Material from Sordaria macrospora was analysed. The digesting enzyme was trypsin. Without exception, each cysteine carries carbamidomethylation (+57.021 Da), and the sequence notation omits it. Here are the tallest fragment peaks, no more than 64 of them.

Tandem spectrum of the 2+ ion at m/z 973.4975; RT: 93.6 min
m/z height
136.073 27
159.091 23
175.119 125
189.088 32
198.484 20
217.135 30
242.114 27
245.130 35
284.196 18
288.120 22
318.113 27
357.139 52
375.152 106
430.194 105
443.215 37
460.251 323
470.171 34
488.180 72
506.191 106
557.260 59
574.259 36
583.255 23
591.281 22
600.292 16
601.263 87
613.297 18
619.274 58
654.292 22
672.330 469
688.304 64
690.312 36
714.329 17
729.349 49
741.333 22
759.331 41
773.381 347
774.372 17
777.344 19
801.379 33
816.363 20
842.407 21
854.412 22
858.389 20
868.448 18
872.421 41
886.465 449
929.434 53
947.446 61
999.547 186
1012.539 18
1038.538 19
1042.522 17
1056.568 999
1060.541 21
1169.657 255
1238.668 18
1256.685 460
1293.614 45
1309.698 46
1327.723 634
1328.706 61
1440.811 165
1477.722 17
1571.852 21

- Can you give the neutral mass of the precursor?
  1944.980 Da [(m/z − 1.00728) × 2].

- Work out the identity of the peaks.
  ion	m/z
y1	175.119
b2	189.088
int MI-CO	217.135
b3-H2O	242.114
int MI	245.130
int LGI	284.196
int TAD	288.120
int ADM	318.113
b4-H2O	357.139
b4	375.152
y4	460.251
b5-H2O	488.180
b5	506.191
y5-H2O	557.260
a6	591.281
b6-H2O	601.263
b6	619.274
y6	672.330
b7	690.312
b8-H2O	759.331
y7	773.381
b8	777.344
y8-H2O	868.448
b9-H2O	872.421
y8	886.465
b10-H2O	929.434
b10	947.446
y9	999.547
b11-H2O	1042.522
y10	1056.568
b11	1060.541
y11	1169.657
y12-H2O	1238.668
y12	1256.685
y13-H2O	1309.698
y13	1327.723
y14	1440.811
y15	1571.852

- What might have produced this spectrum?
  1. STADMIASLGILTPDGLDR (99%)

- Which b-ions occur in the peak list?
  b2, b4, b5, b6, b7, b8, b10 and b11.

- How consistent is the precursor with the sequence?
  Error in ppm: -1.1 (calculated m/z 973.4986).

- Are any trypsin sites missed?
  Missed sites: 0.

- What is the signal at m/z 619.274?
  For m/z 619.274, the assignment is b6: the first 6 residues (STADMI), charge 1+.